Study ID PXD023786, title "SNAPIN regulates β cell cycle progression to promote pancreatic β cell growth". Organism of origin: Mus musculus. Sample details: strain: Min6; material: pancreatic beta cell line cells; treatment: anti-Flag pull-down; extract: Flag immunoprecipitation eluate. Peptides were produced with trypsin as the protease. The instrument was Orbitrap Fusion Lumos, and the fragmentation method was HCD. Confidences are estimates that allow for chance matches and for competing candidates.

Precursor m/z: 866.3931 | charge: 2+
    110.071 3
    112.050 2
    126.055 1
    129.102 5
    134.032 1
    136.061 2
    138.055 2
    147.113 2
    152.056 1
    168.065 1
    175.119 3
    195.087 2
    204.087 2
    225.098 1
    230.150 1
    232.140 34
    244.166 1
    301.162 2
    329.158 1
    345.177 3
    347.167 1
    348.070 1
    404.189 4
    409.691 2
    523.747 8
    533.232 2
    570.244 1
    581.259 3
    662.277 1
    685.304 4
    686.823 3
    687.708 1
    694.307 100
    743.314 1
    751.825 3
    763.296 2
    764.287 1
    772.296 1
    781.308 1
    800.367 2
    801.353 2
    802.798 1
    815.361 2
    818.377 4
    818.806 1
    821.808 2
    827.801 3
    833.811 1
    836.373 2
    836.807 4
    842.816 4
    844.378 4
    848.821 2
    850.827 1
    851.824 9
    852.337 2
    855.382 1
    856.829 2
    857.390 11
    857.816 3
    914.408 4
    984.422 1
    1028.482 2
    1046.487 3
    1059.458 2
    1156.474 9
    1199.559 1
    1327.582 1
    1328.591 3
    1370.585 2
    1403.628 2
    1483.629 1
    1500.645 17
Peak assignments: 175.119 = y1+; 230.150 = b2+; 232.140 = y2+; 329.158 = y3-H2O+; 345.177 = b3+; 347.167 = y3+; 404.189 = y4+; 409.691 = y7++; 523.747 = y9++; 533.232 = y5+; 570.244 = int PEDLD; 581.259 = y10++; 662.277 = y6+; 685.304 = y12-H2O++; 694.307 = y12++; 743.314 = y13-NH3++; 751.825 = y13++; 800.367 = y7-H2O+; 801.353 = y7-NH3+; 818.377 = y7+; 857.390 = precursor-H2O++; 914.408 = b8+; 1028.482 = y9-H2O+; 1046.487 = y9+; 1199.559 = b10+; 1328.591 = b11+; 1370.585 = y12-NH3+; 1483.629 = b13-NH3+; 1500.645 = b13+
Proposed sequence: TKDPEDLDREEGN(+0.98)GR
Match confidence: 0.99
Modified residues: deamidation on N13 | Monoisotopic mass: 1730.7707 Da | Share of listed intensity explained: 69% | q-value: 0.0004 | Protein match: Nexilin (Nexn, Q7TPW1) | Position in protein: 121-135 | Taxon: Mus musculus | Precursor neutral mass: 1730.772 Da | Residues whose order the peaks leave open: T1-K2, P4-E5, L7-D8